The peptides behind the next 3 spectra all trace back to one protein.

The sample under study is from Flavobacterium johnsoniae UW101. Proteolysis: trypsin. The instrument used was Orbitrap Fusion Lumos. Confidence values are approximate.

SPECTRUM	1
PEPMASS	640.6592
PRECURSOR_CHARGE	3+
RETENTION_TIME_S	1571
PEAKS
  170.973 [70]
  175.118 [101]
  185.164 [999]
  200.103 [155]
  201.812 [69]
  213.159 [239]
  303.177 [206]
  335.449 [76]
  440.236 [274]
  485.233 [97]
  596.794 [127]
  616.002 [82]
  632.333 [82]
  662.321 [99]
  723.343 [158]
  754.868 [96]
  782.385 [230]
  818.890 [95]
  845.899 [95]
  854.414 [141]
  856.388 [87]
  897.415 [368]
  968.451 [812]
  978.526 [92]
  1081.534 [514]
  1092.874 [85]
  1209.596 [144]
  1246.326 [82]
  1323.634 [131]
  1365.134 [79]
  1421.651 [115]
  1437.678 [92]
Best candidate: VIAGAANNQLADENVHGAR (confidence 99%)
Ions assigned: y1 = 175.118, a2 = 185.164, int. AGA = 200.103, b2 = 213.159, y3 = 303.177, y4 = 440.236, y12 2+ = 662.321, y14 2+ = 754.868, y7 = 782.385, y16 2+ = 818.890, y17-NH3 2+ = 845.899, y17 2+ = 854.414, y8 = 897.415, y9 = 968.451, y10 = 1081.534, y11 = 1209.596, y12 = 1323.634, y13 = 1437.678

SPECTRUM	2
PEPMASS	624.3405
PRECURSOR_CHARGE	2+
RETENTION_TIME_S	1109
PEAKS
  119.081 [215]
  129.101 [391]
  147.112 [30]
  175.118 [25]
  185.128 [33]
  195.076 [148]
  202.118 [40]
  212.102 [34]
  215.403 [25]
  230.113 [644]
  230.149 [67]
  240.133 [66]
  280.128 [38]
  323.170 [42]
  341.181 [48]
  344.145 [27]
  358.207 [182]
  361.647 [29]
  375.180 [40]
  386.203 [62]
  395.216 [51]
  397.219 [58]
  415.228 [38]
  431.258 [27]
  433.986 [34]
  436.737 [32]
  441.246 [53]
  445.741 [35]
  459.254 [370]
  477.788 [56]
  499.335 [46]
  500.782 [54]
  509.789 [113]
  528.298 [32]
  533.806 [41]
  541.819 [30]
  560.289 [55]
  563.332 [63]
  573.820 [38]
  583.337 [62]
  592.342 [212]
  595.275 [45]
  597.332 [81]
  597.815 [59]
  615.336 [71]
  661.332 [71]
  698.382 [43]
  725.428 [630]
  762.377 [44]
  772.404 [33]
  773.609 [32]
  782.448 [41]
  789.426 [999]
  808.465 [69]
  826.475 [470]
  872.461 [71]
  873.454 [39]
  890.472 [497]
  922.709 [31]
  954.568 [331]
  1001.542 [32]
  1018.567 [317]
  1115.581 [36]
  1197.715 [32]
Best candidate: TQKTPELM(+15.99)RK (confidence 99%)
Ions assigned: y1-H2O = 129.101, y1 = 147.112, a2 = 202.118, b2-H2O = 212.102, b2 = 230.113, int. KT = 230.149, b3-NH3 = 341.181, b3 = 358.207, y6 2+ = 395.216, a4 = 431.258, y7-H2O 2+ = 436.737, b4-H2O = 441.246, y7 2+ = 445.741, b4 = 459.254, y8-CH4SO 2+ = 477.788, y4-CH4SO = 499.335, y8-H2O 2+ = 500.782, y8 2+ = 509.789, y9-CH4SO 2+ = 541.819, y4 = 563.332, y9 2+ = 573.820, precursor-CH4SO 2+ = 592.342, precursor-H2O 2+ = 615.336, y6-CH4SO = 725.428, y6-NH3 = 772.404, y6 = 789.426, y7-CH4SO = 826.475, y7-H2O = 872.461, y7-NH3 = 873.454, y7 = 890.472, y8-CH4SO = 954.568, y8-NH3 = 1001.542, y8 = 1018.567

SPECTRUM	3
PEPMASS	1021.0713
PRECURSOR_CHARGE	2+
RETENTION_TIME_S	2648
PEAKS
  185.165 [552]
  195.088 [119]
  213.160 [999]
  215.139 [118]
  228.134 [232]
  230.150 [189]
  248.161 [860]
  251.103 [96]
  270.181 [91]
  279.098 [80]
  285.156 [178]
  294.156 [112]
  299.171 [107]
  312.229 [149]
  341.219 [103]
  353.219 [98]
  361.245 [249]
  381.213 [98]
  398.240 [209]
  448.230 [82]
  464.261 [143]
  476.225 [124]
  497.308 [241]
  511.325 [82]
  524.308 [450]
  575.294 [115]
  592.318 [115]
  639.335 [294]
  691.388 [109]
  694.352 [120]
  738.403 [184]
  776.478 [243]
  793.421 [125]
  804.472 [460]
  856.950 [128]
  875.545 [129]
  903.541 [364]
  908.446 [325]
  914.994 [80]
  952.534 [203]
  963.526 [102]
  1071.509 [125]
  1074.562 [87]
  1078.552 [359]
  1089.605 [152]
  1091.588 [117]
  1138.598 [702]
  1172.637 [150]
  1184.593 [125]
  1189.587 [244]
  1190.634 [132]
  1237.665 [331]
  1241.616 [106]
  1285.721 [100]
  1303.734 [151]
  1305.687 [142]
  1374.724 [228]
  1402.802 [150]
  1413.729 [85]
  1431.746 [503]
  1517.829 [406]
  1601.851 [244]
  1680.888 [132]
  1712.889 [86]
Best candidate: VLVQGIGHVGETLVDYLTK (confidence 99%)
Ions assigned: a2 = 185.165, int. GH = 195.088, b2 = 213.160, int. TL = 215.139, int. VQ = 228.134, y2-H2O = 230.150, y2 = 248.161, int. DY-CO = 251.103, int. DY = 279.098, int. VQG = 285.156, int. GHV = 294.156, int. QGI = 299.171, b3 = 312.229, int. LVQ = 341.219, y3 = 361.245, int. LVQG = 398.240, b5 = 497.308, y4 = 524.308, y5 = 639.335, y6 = 738.403, a8 = 776.478, b8 = 804.472, y16-NH3 2+ = 856.950, a9 = 875.545, b9 = 903.541, y17 2+ = 914.994, y8 = 952.534, b11 = 1089.605, y10 = 1138.598, b12-H2O = 1172.637, y11 = 1237.665, b13-H2O = 1285.721, b13 = 1303.734, y12 = 1374.724, b14 = 1402.802, y13-H2O = 1413.729, y13 = 1431.746, b15 = 1517.829, y15 = 1601.851, b16 = 1680.888, y16-NH3 = 1712.889

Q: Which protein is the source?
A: Leucine dehydrogenase (Fjoh_2201, A5FHT8).

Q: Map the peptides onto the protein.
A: TQKTPELMRK (128-137), VLVQGIGHVGETLVDYLTK (215-233), VIAGAANNQLADENVHGAR (294-312).

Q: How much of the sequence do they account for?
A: 12% (48 of 393 residues).